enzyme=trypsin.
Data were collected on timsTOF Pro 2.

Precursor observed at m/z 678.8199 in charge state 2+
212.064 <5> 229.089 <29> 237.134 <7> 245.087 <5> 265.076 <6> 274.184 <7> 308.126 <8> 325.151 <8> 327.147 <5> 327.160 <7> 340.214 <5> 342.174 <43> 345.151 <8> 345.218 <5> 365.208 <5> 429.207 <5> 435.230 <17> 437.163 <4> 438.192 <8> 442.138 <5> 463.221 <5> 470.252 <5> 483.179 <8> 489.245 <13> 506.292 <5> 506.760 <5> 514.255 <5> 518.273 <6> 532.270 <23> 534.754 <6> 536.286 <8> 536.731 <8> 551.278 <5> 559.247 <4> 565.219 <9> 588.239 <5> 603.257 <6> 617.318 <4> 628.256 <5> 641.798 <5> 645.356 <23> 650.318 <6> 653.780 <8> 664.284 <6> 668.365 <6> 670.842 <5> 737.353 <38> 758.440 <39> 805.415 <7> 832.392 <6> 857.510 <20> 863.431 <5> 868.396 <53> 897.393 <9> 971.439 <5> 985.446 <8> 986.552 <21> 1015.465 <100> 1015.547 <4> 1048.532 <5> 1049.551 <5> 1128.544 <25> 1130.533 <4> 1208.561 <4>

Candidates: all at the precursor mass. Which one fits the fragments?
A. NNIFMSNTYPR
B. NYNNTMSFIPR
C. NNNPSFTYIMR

Choice A (NNIFMSNTYPR).

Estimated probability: 99%
Assignments: b2-NH3 (212.064) | b2 (229.089) | b3-NH3 (325.151) | b3 (342.174) | y3 (435.230) | b4 (489.245) | y4-H2O (518.273) | y4 (536.286) | b5-NH3 (603.257) | y5 (650.318) | y6 (737.353) | y7 (868.396) | y8 (1015.465) | y9 (1128.544)